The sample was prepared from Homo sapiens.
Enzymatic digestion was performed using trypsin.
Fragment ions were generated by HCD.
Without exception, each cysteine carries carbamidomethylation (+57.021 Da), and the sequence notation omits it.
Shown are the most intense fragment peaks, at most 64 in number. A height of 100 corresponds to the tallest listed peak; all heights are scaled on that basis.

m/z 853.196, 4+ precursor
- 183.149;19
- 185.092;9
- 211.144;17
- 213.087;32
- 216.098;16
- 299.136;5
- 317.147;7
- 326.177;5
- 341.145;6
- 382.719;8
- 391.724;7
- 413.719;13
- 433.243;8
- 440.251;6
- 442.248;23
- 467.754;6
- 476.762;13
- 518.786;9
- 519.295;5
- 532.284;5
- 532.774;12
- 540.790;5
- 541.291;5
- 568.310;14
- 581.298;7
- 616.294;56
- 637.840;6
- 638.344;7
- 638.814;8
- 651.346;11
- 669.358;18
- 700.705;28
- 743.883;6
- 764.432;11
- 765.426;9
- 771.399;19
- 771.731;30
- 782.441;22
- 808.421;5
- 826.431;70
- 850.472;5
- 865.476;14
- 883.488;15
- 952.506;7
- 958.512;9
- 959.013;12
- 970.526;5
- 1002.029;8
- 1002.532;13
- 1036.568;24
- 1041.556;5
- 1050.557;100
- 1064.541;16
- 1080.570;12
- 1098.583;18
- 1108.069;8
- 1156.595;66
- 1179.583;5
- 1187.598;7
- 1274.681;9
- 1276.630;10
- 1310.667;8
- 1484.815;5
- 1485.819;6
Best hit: PLTQQTLTSQPDPSSEERPPALPLPLPGGEEK (confidence 0.99)
Modifications: none; Formula: C149H241N39O52; Matched intensity: 80%; Protein: Synaptotagmin-3 (SYT3, Q9BQG1); Protein's organism: Homo sapiens; Residues whose order the peaks leave open: P1-L2, T3-Q4, S15-E16, E17-L22, P23-L24, P25-L26, P27-K32
Peak annotations: 183.149 a2; 185.092 int(PS); 211.144 b2; 213.087 int(PD); 216.098 int(SQ); 299.136 int(TSQ-H2O); 317.147 int(TSQ); 341.145 int(QPD); 413.719 y8^2+; 440.251 b4; 518.786 y10^2+; 568.310 b5; 616.294 y6; 651.346 b6-H2O; 669.358 b6; 700.705 y20^3+; 764.432 b7-H2O; 771.399 y22^3+; 771.731 y22^3+ isotope; 782.441 b7; 808.421 y8-H2O; 826.431 y8; 850.472 y16^2+; 865.476 b8-H2O; 883.488 b8; 952.506 b9-H2O; 958.512 y18^2+; 959.013 y18^2+ isotope; 970.526 b9; 1002.029 y19^2+; 1002.532 y19^2+ isotope; 1036.568 y10; 1041.556 y20-H2O^2+; 1050.557 y20^2+; 1080.570 b10-H2O; 1098.583 b10; 1108.069 y21^2+; 1156.595 y22^2+; 1187.598 b22^2+; 1310.667 b12